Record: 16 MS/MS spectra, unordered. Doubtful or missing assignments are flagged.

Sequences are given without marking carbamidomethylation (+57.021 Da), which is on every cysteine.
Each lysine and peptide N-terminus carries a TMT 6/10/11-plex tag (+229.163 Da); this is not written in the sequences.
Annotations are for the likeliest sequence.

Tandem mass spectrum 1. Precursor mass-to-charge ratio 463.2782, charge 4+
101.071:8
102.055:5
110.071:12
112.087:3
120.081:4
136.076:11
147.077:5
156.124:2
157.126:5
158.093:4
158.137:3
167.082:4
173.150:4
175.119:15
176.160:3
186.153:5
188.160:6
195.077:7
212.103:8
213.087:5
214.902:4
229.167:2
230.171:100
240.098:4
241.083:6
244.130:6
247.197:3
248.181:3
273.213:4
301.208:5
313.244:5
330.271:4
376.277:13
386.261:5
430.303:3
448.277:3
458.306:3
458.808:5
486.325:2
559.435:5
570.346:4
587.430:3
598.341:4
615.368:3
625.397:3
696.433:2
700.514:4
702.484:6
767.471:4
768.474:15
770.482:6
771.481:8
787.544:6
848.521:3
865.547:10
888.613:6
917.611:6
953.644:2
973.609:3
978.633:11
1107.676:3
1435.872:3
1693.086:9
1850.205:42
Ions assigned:
  175.119 y1 +R
  587.430 b1 +K
  700.514 b2 +L
  787.544 b3 +S
  458.306 b4++ +Q
  158.093 y1-NH3
  559.435 a1
  101.071 Q immonium
  102.055 E immonium
  112.087 R-NH3 immonium
  136.076 Y immonium
  230.171 cleaved tag
Matches: {"KLSQYLGNIAER": "60%"}

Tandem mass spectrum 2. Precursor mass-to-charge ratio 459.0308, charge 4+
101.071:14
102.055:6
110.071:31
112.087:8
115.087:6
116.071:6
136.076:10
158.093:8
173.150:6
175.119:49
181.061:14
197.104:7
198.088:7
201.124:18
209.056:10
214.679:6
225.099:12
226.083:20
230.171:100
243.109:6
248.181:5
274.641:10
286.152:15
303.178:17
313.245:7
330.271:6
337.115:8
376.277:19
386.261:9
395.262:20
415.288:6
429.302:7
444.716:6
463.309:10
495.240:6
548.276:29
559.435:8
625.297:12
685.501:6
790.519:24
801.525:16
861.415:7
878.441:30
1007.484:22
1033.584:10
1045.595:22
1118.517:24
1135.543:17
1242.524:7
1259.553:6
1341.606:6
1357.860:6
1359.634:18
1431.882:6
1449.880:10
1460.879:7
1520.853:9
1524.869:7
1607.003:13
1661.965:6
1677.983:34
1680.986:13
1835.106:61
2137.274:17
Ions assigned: -
Matches: none found

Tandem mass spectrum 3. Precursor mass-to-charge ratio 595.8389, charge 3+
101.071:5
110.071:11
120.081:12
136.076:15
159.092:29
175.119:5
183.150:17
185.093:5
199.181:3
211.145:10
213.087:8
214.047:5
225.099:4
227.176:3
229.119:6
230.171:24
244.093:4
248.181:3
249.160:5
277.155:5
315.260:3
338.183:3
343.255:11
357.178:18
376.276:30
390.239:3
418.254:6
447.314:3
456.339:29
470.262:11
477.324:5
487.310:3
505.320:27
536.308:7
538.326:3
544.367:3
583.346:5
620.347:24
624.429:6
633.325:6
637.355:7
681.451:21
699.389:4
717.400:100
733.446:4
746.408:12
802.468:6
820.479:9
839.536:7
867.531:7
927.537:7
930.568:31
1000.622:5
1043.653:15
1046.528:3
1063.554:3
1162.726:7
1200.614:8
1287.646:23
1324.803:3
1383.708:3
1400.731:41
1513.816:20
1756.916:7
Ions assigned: -
Matches: unassigned

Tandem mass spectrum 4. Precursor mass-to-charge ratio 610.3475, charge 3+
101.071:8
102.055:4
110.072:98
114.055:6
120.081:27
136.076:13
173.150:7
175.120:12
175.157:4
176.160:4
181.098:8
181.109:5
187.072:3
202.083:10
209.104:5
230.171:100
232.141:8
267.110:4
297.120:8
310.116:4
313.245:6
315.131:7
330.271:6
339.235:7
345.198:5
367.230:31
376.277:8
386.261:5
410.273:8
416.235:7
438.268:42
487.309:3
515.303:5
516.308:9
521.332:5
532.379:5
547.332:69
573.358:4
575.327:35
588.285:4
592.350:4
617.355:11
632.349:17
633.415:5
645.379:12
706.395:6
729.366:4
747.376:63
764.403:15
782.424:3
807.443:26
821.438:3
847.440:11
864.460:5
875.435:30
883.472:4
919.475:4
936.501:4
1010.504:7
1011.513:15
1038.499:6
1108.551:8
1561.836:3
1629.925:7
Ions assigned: -
Matches: unidentified

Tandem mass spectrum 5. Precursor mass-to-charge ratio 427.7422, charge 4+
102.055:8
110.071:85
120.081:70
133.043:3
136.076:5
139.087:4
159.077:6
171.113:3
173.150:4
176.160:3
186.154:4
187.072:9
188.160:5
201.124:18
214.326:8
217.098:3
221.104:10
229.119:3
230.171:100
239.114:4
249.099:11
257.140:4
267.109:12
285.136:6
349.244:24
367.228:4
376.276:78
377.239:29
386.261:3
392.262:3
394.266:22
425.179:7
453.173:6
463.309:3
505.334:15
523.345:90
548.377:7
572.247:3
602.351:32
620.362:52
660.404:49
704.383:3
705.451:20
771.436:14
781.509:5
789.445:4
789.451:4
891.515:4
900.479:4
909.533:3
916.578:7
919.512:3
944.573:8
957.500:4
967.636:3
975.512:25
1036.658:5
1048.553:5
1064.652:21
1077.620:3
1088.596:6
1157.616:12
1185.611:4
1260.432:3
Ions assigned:
  376.276 y1 +K
  463.309 y2 +S
  367.228 y5++ +NGV
  891.515 y7 +SA
  975.512 b8
  957.500 b8-H2O
  230.171 cleaved tag
Matches: {"TAMNGISANGVSK": "25%"}

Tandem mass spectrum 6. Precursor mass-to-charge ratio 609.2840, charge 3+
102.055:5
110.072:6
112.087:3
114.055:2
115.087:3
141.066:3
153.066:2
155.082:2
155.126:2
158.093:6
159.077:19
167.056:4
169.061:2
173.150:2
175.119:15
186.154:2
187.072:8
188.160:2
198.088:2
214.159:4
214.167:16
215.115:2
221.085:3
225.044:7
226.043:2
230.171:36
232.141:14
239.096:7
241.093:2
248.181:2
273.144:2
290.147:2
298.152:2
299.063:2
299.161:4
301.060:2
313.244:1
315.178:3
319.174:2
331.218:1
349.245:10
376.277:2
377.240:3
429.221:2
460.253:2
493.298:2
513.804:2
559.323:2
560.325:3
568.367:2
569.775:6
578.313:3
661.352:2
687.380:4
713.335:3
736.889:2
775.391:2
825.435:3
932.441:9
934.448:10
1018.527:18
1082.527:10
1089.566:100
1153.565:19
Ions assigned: -
Matches: not identified

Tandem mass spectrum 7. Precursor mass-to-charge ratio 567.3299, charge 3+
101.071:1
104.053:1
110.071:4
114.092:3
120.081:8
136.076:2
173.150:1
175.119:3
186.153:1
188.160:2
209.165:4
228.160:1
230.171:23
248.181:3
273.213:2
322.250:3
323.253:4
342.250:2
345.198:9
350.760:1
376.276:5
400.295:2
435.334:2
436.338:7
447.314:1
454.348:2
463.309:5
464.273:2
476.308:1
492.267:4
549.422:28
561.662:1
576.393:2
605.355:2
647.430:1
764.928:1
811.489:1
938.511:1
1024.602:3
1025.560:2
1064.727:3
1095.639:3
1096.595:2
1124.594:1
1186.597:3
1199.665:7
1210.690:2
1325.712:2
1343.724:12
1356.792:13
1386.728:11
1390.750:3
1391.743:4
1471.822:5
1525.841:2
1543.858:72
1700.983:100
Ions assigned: -
Matches: no reliable match

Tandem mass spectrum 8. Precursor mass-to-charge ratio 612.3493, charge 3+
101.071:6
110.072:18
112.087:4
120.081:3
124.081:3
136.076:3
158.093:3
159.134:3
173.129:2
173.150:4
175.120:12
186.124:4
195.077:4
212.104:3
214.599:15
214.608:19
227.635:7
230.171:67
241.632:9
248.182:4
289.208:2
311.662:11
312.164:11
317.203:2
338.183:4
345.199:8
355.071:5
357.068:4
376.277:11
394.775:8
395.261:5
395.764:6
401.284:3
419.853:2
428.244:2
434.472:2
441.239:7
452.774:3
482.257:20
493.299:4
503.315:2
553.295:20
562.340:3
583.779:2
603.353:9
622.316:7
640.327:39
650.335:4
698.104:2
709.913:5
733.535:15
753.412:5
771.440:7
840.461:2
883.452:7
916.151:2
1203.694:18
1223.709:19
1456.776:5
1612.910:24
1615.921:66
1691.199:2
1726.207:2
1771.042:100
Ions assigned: -
Matches: no reliable match

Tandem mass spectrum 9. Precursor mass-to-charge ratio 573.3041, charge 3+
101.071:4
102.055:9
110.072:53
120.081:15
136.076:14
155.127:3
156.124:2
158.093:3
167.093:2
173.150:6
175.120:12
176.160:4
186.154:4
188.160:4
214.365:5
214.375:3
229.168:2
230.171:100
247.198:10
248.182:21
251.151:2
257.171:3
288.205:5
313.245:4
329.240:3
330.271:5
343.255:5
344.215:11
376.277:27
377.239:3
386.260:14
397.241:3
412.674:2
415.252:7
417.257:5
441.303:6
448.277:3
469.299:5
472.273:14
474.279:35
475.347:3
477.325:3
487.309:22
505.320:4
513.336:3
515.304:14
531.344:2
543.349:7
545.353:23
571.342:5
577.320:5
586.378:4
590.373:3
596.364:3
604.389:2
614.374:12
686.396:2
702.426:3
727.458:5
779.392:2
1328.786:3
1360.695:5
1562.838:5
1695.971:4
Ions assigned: -
Matches: none found

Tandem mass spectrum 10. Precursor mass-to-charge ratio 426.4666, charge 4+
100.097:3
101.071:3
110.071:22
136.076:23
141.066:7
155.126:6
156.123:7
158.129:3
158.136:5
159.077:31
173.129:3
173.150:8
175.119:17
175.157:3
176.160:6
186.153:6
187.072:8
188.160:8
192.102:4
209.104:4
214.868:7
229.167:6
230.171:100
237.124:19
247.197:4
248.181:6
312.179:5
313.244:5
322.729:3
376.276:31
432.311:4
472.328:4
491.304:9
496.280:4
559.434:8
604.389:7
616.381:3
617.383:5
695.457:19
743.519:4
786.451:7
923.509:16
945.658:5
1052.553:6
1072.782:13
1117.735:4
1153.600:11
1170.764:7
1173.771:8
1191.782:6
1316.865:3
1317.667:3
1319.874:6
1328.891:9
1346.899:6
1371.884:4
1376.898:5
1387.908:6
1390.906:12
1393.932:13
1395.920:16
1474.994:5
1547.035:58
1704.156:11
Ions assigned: -
Matches: no confident match

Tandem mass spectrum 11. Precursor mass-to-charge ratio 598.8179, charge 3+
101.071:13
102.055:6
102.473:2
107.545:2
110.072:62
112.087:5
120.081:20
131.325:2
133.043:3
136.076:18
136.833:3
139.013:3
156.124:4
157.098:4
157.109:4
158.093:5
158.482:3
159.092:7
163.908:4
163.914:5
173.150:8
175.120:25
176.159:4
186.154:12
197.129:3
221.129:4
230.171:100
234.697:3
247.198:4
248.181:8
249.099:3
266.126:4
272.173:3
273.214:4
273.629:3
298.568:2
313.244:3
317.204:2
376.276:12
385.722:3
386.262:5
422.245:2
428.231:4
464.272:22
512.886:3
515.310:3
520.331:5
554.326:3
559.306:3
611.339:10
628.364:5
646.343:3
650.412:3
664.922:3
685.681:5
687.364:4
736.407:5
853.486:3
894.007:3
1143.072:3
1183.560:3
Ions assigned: -
Matches: no peptide assigned

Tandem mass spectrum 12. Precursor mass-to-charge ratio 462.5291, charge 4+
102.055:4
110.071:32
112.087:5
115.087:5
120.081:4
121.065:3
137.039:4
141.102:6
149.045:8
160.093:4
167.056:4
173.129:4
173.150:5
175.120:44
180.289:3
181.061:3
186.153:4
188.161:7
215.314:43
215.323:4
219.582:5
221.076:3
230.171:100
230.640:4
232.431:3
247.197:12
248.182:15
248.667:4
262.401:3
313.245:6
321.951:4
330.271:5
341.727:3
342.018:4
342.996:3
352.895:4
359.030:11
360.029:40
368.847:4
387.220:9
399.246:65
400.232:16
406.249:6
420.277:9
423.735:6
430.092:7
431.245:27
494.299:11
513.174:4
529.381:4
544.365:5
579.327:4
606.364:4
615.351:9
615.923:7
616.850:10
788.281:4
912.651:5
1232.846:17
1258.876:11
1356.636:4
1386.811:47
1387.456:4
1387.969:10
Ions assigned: -
Matches: no reliable match

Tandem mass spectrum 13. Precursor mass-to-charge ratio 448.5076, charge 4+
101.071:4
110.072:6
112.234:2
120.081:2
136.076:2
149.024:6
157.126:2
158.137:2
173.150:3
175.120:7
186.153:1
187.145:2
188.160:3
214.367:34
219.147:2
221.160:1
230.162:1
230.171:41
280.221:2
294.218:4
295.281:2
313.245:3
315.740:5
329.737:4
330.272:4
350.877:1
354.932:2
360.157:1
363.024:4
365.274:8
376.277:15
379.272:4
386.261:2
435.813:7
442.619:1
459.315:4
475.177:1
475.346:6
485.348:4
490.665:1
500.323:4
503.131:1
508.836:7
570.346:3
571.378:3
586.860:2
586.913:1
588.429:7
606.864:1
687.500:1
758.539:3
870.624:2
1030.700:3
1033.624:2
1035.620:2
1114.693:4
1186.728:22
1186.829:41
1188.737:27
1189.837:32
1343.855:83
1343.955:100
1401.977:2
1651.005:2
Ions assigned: -
Matches: no reliable match

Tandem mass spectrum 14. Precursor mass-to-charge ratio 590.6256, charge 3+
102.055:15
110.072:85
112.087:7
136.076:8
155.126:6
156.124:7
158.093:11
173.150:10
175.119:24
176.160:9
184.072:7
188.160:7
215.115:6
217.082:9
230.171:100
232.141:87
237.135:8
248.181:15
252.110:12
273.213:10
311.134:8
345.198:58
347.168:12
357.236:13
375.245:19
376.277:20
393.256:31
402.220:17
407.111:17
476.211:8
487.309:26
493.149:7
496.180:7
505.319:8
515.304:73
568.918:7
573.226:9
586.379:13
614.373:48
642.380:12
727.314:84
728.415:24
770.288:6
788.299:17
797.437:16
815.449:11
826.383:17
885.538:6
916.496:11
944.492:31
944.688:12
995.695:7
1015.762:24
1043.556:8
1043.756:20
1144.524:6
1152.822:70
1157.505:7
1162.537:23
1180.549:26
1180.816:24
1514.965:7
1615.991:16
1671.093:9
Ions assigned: -
Matches: unknown

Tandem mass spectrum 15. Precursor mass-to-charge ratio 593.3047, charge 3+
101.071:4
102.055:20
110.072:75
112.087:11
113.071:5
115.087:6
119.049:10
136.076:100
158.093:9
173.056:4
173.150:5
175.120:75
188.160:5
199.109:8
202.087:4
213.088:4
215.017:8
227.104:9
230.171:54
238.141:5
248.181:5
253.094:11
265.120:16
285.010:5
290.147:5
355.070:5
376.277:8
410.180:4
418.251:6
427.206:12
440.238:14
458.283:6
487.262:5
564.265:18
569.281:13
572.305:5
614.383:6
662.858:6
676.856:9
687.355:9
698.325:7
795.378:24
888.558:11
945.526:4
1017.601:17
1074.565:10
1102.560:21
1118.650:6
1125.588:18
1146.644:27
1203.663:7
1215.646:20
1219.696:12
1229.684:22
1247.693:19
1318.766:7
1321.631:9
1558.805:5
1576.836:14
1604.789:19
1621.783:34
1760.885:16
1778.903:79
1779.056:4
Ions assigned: -
Matches: none found

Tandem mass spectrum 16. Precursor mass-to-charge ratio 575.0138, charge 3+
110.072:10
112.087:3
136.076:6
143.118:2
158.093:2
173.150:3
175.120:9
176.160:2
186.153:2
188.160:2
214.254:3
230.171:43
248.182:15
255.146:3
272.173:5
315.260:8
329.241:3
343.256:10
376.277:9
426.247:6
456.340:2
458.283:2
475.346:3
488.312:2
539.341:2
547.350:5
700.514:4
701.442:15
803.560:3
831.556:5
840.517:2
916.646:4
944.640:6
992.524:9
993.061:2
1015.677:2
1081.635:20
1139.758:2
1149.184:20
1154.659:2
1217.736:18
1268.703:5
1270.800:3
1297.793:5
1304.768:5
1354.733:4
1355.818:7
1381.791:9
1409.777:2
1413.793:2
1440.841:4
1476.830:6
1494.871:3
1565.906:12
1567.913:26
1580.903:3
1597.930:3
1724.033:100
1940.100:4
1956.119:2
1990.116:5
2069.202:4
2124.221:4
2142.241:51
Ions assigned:
  175.120 y1 +R
  272.173 y2 +P
  426.247 y4 +GP
  343.256 b1 +L
  456.340 b2 +L
  1297.793 b9
  158.093 y1-NH3
  255.146 y2-NH3
  315.260 a1
  112.087 R-NH3 immonium
  230.171 cleaved tag
Matches: {"LLGGPGSKEGPPR": "80%"}

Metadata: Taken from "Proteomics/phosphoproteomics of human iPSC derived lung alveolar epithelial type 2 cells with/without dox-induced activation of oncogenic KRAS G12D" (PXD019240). The sample is from Homo sapiens. Peptides were generated by digestion with trypsin. Measured on Q Exactive HF-X. Where isotope peaks gave a fragment's charge, it was converted to its singly charged m/z.